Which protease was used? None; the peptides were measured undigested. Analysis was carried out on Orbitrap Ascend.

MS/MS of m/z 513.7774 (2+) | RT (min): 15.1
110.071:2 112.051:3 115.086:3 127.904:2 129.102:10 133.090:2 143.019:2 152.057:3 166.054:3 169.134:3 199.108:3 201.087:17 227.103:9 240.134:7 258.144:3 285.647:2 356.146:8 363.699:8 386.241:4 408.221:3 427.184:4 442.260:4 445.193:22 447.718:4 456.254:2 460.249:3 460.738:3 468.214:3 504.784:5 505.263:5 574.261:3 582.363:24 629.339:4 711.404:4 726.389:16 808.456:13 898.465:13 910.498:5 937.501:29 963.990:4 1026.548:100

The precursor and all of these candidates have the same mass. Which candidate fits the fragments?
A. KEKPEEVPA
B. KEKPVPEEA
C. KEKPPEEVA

B, KEKPVPEEA.

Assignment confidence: almost certain
Peak assignments: 1026.548: prec, 937.501: b8, 582.363: b5, 445.193: y4, 201.087: y2-H2O, 808.456: b7, 356.146: int(PEE), 240.134: b2-H2O, 505.263: prec-NH3^2, 427.184: y4-H2O, 386.241: b3, 460.249: b8-H2O^2, 460.738: b8-NH3^2, 258.144: b2